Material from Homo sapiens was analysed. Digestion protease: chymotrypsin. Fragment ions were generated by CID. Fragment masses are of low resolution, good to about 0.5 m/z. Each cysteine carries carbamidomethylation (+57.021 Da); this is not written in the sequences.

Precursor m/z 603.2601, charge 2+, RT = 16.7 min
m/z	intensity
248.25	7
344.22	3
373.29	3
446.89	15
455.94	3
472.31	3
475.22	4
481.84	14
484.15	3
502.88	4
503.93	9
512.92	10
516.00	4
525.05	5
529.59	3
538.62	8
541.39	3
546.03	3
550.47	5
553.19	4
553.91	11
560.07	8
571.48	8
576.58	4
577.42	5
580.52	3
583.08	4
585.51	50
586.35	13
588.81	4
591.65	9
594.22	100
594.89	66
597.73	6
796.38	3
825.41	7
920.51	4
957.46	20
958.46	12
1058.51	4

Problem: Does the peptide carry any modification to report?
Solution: No, there is none to report.

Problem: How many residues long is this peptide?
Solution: 10 residues.

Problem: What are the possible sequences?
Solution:
#1 ENHCRVNGGY	99%

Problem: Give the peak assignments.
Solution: b7-H2O(2+) (446.89) | y8(2+) (481.84) | b9-H2O(2+) (503.93) | b9(2+) (512.92) | p-H2O(2+) (594.22) | b6 (796.38) | y7 (825.41) | y9-H2O (1058.51)

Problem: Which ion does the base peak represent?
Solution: m/z 594.22 is identified as p-H2O(2+), representing the whole peptide after loss of water.

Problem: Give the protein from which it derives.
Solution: Mannosyl-oligosaccharide 1,2-alpha-mannosidase IA (MAN1A1, P33908), residues 576 to 585.